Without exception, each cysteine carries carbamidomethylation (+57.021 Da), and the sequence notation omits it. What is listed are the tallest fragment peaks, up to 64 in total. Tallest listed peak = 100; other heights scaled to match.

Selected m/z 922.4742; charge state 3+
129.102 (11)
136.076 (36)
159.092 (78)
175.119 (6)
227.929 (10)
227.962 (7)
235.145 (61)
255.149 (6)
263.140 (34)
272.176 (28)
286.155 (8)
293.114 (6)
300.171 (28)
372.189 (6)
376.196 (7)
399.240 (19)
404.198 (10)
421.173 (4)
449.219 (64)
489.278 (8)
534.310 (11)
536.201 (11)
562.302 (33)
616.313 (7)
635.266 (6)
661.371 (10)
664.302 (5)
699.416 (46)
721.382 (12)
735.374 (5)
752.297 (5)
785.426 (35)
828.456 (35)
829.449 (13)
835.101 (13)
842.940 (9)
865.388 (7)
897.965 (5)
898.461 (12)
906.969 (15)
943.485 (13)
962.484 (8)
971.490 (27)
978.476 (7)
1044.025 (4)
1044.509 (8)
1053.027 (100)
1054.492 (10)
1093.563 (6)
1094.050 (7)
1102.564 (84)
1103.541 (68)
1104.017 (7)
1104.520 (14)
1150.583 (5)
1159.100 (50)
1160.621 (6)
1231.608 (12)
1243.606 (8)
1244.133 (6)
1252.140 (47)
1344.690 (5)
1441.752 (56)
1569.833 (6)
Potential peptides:
1. YVWLVYEQDKPLKCDEPILSNR	99%
PTMs: only the fixed ones | Formula: C126H193N31O37S | Precursor mass error: +4.1 ppm | Intensity explained: 84% | Bond coverage: 17 of 21 | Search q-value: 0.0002
Marked peaks: 136.076 imm(Y), 159.092 imm(W), 175.119 y1, 235.145 a2, 263.140 b2, 272.176 WL-CO internal, 286.155 VW internal, 293.114 YE internal, 300.171 WL internal, 372.189 QDK internal, 376.196 y3, 399.240 VWL internal, 421.173 YEQ internal, 449.219 b3, 489.278 y4, 534.310 a4, 536.201 YEQD internal, 562.302 b4, 616.313 y10++, 661.371 b5, 699.416 y6, 721.382 y12++, 785.426 y13++, 828.456 y7, 835.101 y20+++, 842.940 y14++, 897.965 y15-H2O++, 898.461 y15-NH3++, 906.969 y15++, 943.485 y8, 962.484 y16-H2O++, 971.490 y16++, 1044.025 y17-H2O++, 1044.509 y17-NH3++, 1053.027 y17++, 1093.563 y18-H2O++, 1094.050 y18-NH3++, 1102.564 y18++, 1150.583 y19-NH3++, 1159.100 y19++, 1231.608 y10, 1252.140 y20++, 1344.690 y11, 1441.752 y12, 1569.833 y13

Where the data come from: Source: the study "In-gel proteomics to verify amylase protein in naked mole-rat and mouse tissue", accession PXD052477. Species in the dataset: Mus musculus and Heterocephalus glaber. Sample conditions: extract: in-gel tryptic digest. Protein digestion was performed with trypsin. Fragmentation by HCD; spectra measured on Orbitrap Exploris 480.